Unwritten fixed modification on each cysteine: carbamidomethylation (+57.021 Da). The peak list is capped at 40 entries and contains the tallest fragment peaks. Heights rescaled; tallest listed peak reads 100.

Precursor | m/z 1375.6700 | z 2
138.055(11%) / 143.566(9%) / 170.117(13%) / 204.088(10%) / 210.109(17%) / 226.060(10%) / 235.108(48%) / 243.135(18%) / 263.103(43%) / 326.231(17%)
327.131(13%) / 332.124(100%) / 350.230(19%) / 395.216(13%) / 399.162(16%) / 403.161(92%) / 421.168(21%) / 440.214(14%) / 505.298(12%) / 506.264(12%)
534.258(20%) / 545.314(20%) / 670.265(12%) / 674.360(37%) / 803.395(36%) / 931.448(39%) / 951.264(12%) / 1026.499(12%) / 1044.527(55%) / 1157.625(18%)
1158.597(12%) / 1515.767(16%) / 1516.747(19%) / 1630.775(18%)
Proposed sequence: DFSALESQLQDTQELLQEENRQK with an M+1 precursor
Confidence in the match: 90%
Alternatives: none
Calculated monoisotopic mass: 2748.3202 Da; Explained intensity: 67%; Protein: Myosin-9 (MYH9, P35579); Location: 1302-1324; Organism: Homo sapiens; Measured neutral mass: 2749.325 Da (M+1 peak)
Peak assignments: b3-H2O = 332.124 | b4-H2O = 403.161 | y8 = 1044.527 | a2 = 235.108 | b2 = 263.103 | y7 = 931.448 | y5 = 674.360 | y6 = 803.395 | b4 = 421.168 | y4 = 545.314 | b5 = 534.258 | y13 = 1630.775 | y9 = 1157.625 | y12 = 1515.767

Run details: Sample origin: Homo sapiens. Sample details: material: peripheral blood mononuclear cells; treatment: inflammatory stimulation plus dexamethasone; extract: nuclear proteins; method: Q Exactive LC-MS/MS. The sample was digested using trypsin. Fragmentation | HCD.